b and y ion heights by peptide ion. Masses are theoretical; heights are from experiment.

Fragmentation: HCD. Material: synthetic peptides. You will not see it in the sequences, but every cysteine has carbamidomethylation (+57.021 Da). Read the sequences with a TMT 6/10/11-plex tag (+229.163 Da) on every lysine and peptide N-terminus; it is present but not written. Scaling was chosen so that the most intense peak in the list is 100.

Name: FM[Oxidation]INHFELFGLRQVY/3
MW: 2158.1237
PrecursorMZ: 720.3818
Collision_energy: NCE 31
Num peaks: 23
182.081 12 y1
377.239 5 b1
409.208 3 y3
444.734 100 b5++
518.268 42 b6++
565.309 11 y4
582.789 97 b7++
637.358 10 b3
639.331 45 b8++
678.393 9 y5
704.872 12 y11++
712.865 7 b9++
735.415 54 y6
741.376 10 b10++
751.401 45 b4
875.969 4 b12++
882.483 67 y7
888.460 18 b5
939.998 3 b13++
989.532 4 b14++
995.567 50 y8
1124.610 63 y9
1271.678 28 y10

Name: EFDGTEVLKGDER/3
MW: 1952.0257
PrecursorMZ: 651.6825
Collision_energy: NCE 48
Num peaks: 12
175.119 52 y1
304.162 100 y2
359.213 30 b1
419.188 2 y3
476.210 4 y4
506.281 8 b2
523.314 2 y7++
621.308 24 b3
678.330 9 b4
779.377 6 b5
908.420 10 b6
1007.488 2 b7

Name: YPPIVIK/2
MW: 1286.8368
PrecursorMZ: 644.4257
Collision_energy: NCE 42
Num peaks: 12
376.276 88 y1
393.234 100 b1
399.786 10 y5++
448.313 27 y6++
489.360 81 y2
490.286 12 b2
588.428 78 y3
700.423 7 b4
701.512 19 y4
798.565 37 y5
895.618 47 y6
912.576 2 b6

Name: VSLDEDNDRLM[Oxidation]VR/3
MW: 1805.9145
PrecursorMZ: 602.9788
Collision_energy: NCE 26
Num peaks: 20
175.119 20 y1
274.187 5 y2
329.239 11 b1
345.708 45 y5++
403.221 3 y6++
416.271 5 b2
421.223 4 y3
460.243 100 y7++
517.756 35 y8++
529.355 9 b3
534.307 7 y4
637.315 7 b9++
644.382 90 b4
693.857 7 b10++
739.849 16 y12++
767.374 17 b11++
773.424 21 b5
816.909 24 b12++
888.451 52 b6
1117.521 19 b8